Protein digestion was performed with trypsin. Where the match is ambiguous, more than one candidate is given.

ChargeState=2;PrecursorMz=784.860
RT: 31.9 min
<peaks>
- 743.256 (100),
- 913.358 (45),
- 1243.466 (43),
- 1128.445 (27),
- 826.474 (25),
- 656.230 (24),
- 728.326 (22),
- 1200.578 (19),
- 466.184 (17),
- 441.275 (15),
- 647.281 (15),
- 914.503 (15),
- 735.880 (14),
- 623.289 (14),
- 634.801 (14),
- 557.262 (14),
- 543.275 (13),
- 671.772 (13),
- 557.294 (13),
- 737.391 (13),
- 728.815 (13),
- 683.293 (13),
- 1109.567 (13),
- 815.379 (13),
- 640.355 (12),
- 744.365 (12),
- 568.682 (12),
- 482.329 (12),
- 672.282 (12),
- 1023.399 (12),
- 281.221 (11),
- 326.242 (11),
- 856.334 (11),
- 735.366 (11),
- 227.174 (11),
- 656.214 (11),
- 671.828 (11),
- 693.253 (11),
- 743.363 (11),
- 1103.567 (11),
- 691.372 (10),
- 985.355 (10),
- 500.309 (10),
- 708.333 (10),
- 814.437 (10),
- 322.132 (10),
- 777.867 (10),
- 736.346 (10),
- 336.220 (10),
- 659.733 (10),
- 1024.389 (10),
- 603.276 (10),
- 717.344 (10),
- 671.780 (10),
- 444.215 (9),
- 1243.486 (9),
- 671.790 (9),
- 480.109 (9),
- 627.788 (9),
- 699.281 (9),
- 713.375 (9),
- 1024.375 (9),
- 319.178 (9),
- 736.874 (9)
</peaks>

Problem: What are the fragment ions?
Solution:
743.256: y6
913.358: y8
1128.445: y10
826.474: b8
656.230: y5
728.326: y13²⁺
441.275: b4
735.880: precursor-H3PO4²⁺
815.379: y8-H3PO4
672.282: y12²⁺ iso1
1023.399: y9-H2O
326.242: b3
856.334: y7
227.174: b2
1024.389: y9-NH3
671.780: y12²⁺
1243.486: y11
713.375: b7

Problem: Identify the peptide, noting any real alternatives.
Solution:
- LLVDSQGLSGC[Carbamidomethyl]S[Phospho]PR (0.98)